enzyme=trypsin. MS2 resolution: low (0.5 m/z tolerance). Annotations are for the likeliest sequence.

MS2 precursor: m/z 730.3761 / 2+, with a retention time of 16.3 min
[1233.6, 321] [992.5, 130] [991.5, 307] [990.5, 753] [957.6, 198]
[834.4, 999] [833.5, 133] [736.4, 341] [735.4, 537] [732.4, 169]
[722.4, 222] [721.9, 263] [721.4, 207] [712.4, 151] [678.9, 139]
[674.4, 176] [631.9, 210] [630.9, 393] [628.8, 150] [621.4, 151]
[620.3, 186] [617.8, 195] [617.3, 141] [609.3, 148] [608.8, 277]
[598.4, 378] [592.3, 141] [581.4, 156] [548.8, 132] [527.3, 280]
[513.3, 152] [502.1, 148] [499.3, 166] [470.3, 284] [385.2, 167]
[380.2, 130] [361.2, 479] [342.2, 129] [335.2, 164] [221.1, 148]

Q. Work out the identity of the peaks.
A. 361.2 is y3 +VDK, 620.3 is y5 +C[Carbamidomethyl]V, 735.4 is y6 +D, 834.4 is y7 +V, 990.5 is y9 +GV, 1233.6 is y11 +NE, 617.3 is y11++, 470.3 is b4, 527.3 is b5 +G, 609.3 is b6-NH3, 499.3 is a5, 721.4 is precursor-H2O++, 991.5 is y9 iso1

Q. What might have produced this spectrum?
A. LLNEGVVDC[Carbamidomethyl]VVDK
Confidence in the match: 99%
Not ruled out: n/a